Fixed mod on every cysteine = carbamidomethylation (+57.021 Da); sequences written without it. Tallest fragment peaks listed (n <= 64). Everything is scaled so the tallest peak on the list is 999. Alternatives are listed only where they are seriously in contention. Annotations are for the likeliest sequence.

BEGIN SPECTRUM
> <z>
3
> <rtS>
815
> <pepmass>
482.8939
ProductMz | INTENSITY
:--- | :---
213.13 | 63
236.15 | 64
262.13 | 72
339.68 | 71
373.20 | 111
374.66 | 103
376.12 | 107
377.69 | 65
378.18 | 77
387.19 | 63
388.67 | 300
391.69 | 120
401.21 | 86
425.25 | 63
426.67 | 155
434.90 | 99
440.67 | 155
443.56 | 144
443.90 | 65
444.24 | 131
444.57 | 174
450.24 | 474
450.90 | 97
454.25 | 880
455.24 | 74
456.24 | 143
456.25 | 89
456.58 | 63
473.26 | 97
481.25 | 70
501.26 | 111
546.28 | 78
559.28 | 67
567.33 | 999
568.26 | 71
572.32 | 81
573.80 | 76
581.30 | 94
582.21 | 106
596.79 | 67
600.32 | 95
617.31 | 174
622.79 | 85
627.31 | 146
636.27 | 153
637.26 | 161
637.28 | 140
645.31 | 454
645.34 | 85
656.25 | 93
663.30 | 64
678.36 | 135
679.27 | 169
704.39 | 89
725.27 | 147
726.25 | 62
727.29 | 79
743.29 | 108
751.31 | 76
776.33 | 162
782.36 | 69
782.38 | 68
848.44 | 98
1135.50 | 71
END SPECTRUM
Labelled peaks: y4 454.25 | y5 567.33 | y6 704.39 | y8 848.44 | b5 656.25 | b6 743.29 | b7++ 440.67 | b10 1135.50 | b10++ 568.26 | b3-H3PO4 373.20 | b4-H3PO4 501.26 | b6-H3PO4 645.31 | b6-H2O 725.27 | b6-NH3 726.25 | b7-H3PO4++ 391.69 | parent-H3PO4+++ 450.24
Possible sequences:
* RFS(ph)QGSHLAAHR [99%]
Elemental formula: C58H92N23O19P
Mass error: -5.4 ppm
Protein: DNA-binding protein REPIN1 (REPIN1, Q9BWE0)
Location: 439-450
Organism: Homo sapiens
Residues whose order the peaks leave open: R1-Q4, H11-R12

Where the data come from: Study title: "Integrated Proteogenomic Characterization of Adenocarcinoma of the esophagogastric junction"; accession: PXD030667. The origin of the sample is Homo sapiens. The digestion used trypsin. Measured on autoflex.